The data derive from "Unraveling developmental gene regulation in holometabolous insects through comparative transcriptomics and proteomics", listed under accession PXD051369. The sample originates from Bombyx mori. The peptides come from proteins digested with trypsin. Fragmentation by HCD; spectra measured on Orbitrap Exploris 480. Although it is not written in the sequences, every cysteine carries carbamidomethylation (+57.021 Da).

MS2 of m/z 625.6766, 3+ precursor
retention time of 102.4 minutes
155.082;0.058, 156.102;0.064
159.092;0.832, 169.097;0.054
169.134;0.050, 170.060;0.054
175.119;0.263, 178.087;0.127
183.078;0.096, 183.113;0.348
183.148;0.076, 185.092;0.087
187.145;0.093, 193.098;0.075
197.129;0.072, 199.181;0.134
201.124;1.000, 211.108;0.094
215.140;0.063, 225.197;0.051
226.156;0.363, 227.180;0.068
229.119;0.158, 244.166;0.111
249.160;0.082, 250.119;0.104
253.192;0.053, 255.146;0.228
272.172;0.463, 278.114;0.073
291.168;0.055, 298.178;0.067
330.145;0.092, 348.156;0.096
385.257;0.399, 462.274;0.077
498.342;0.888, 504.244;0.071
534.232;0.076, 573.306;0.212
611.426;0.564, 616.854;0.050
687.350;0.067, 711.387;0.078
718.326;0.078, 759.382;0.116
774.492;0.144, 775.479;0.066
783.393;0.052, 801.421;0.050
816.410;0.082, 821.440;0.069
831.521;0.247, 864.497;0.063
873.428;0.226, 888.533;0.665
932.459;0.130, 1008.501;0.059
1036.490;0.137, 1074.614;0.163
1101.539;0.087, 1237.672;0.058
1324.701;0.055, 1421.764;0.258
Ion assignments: y1 +R (175.119), y2 +P (272.172), y3 +I (385.257), y4 +L (498.342), y5 +L (611.426), y6 +Y (774.492), y8 +GG (888.533), y9 +W (1074.614), y10 +Y (1237.672), y11 +S (1324.701), y12 +P (1421.764), y12++ (711.387), b2 +EV (229.119), b7 (801.421), b10 +WGG (1101.539), y2-NH3 (255.146), b2-H2O (211.108), a2 (201.124), a3 (298.178), internal VP-CO (169.134), internal PS (185.092), internal VP (197.129), internal PK (226.156), internal GGY (278.114), internal PSY-H2O (330.145), internal PSY (348.156), internal PKPSY (573.306), internal PKPSYW (759.382), imm W (159.092)
Peptide call: EVPKPSYWGGYLLIPR (99%)
PTMs: none
Elemental formula: C91H135N21O22
Theoretical neutral mass: 1874.0091 Da
Precursor mass error: -0.6 ppm
Intensity explained: 70%
Bonds covered: 12 of 15
Measured neutral mass: 1874.008 Da
Order taken from the database: E1-V2, P3-K4